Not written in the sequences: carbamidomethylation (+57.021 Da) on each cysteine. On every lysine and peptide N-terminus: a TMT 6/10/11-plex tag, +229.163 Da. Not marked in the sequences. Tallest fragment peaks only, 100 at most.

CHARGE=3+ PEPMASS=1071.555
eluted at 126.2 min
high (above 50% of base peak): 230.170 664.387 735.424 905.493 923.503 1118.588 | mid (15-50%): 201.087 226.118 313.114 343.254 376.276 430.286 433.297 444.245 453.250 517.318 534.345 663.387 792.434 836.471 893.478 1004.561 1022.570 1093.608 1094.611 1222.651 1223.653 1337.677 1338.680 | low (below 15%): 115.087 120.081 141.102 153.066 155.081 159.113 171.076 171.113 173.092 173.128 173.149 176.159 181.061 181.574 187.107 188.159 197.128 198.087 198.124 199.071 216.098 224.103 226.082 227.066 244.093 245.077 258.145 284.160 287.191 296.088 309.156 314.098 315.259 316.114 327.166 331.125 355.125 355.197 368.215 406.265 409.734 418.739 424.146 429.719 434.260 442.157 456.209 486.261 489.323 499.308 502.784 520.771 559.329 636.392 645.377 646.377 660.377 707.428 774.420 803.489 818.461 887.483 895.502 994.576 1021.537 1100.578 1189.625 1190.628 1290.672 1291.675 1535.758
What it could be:
* LSSFATSVAEDQSVASLTAPQTEETGK, 0.99
Mods: only the fixed ones
Formula: C132[13C]8H228N32[15N]2O51
Theoretical neutral mass: 3211.6502 Da
Share of listed intensity explained: 82%
Bonds covered: 21 of 26
Precursor neutral mass: 3211.643 Da
Order taken from the database: Q12-L17
Annotation:
- F immonium, 120.081
- internal AT-H2O, 155.081
- internal SV-CO, 159.113
- internal VA, 171.113
- internal AT, 173.092
- internal SV, 187.107
- internal QS-H2O, 198.087
- internal PQ-CO, 198.124
- internal AE, 201.087
- internal QS, 216.098
- internal PQ, 226.118
- internal ED-H2O, 227.066
- tag ion, 230.170
- internal DQ, 244.093
- internal ED, 245.077
- internal SVA, 258.145
- internal PQT-H2O, 309.156
- internal DQS-H2O, 313.114
- a1, 315.259
- internal AED, 316.114
- internal PQT, 327.166
- internal DQS, 331.125
- b1, 343.254
- y1, 376.276
- b2, 430.286
- y2, 433.297
- internal PQTE, 456.209
- a3, 489.323
- b3-H2O, 499.308
- b3, 517.318
- y3, 534.345
- a4, 636.392
- y4-H2O, 645.377
- b4-H2O, 646.377
- y4, 663.387
- b4, 664.387
- a5, 707.428
- b5, 735.424
- y5-H2O, 774.420
- y5, 792.434
- b6-H2O, 818.461
- b6, 836.471
- y6, 893.478
- a7, 895.502
- b7-H2O, 905.493
- b7, 923.503
- a8, 994.576
- b8-H2O, 1004.561
- y7, 1021.537
- b8, 1022.570
- b9, 1093.608
- b9 isotope, 1094.611
- y8-H2O, 1100.578
- y8, 1118.588
- y9, 1189.625
- y9 isotope, 1190.628
- b10, 1222.651
- b10 isotope, 1223.653
- y10, 1290.672
- y10 isotope, 1291.675
- b11, 1337.677
- b11 isotope, 1338.680

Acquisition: The sample was prepared from Mus musculus. The protease used was trypsin. Setup: Orbitrap Eclipse, HCD.